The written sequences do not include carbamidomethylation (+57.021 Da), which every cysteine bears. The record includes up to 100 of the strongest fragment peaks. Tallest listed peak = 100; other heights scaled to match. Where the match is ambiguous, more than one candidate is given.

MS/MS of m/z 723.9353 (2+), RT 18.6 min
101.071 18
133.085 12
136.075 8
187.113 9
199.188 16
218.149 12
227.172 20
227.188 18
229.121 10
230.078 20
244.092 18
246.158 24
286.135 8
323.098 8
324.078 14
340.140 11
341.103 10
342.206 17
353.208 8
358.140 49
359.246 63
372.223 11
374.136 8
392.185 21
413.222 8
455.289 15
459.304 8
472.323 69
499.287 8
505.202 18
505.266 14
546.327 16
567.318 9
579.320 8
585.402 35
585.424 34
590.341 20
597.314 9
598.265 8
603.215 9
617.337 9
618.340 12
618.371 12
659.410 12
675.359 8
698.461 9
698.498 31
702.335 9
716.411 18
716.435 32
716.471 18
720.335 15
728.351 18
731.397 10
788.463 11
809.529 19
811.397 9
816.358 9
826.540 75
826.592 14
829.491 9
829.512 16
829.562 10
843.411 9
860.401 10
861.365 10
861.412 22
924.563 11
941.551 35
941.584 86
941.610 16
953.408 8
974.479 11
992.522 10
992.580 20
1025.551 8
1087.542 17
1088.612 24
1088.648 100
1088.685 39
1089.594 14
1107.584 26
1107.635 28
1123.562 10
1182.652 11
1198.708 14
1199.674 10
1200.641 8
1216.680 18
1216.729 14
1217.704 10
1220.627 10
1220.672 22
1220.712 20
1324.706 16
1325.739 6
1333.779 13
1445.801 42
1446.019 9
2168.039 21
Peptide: ILIDYLGLSAAVAK 0.90
PTMs: none; Molecular formula: C68H115N15O19; Calculated monoisotopic mass: 1445.8494 Da; Precursor mass error: +4.6 ppm; Explained intensity: 14%; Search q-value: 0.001; Measured neutral mass: 1445.856 Da; Residues the ladder does not order: S9-V12, A13-K14
Peak labels:
136.075	imm(Y)
218.149	y2
227.172	b2
455.289	b4
546.327	y6
618.340	b5
659.410	y7
716.435	y8
788.463	b7
829.512	y9
992.580	y10
1089.594	y11-H2O
1107.584	y11
1220.672	y12
1333.779	y13

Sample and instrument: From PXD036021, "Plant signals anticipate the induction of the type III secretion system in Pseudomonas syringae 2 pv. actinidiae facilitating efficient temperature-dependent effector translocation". This sample is of Pseudomonas syringae origin. Secretome of Pseudomonas syringae pv. actinidiae biovar 3 was compared after 24 h in hrp-inducing minimal medium with or without kiwifruit or tomato leaf extract. The study asks how plant signals and temperature affect type III secretion and protein secretion. Proteolysis was carried out with trypsin. Mass spectrometer: TripleTOF 5600.